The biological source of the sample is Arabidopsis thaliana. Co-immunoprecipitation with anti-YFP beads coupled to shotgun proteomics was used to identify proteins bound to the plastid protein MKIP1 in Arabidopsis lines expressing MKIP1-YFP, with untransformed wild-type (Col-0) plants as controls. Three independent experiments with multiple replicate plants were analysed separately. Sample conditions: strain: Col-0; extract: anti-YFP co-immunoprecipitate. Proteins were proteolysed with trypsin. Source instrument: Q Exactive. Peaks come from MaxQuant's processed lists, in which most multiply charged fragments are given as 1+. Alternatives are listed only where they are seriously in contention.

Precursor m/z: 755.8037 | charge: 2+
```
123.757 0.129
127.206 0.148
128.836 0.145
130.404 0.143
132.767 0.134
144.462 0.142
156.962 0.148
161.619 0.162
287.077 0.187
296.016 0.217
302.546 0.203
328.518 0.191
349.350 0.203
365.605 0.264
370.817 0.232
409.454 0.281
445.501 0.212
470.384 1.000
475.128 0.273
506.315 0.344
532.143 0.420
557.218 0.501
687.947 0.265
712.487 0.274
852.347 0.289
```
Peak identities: {"y(8)": 852.347, "b(4)": 475.128}
Peptide candidates:
- DDDELADASDSETK, 0.60
Measured neutral mass: 1509.593 Da